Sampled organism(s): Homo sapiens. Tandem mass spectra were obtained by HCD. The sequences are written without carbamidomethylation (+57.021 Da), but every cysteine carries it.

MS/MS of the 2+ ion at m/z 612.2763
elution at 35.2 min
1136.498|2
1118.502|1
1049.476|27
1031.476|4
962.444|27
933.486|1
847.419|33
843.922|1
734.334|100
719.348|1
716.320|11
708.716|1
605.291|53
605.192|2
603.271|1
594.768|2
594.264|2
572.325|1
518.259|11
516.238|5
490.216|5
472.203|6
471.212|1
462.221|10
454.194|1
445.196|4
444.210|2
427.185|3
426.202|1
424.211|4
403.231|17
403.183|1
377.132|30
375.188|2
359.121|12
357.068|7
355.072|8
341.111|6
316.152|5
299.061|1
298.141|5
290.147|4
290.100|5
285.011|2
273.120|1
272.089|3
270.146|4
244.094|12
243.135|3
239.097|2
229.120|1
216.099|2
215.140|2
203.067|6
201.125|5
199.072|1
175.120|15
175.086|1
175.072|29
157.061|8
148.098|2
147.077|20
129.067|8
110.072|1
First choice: SSSDIESDLDR
Confidence: 0.99
Modifications: none | Molecular formula: C47H78N14O24 | Taxon: Homo sapiens | Neutral mass: 1222.538 Da | Order not shown by the fragments: none
Annotation:
734.334  y6
605.291  y5
847.419  y7
377.132  b4
175.072  b2
1049.476  y9
962.444  y8
147.077  a2
403.231  y3
175.120  y1
244.094  b3-H2O
359.121  b4-H2O
716.320  y6-H2O
518.259  y4
462.221  a5
157.061  b2-H2O
203.067  internal SD
472.203  b5-H2O
516.238  y9-H2O++
290.100  internal SSD
298.141  internal SDI-H2O
490.216  b5
316.152  internal SDI
201.125  internal DI-CO
445.196  internal SDIE
1031.476  y9-H2O
424.211  y7++
290.147  y2
243.135  internal IE
272.089  internal SSD-H2O
215.140  internal IE-CO
403.183  internal SSDI
603.271  p-H2O++
273.120  y2-NH3
1118.502  y10-H2O
229.120  internal DI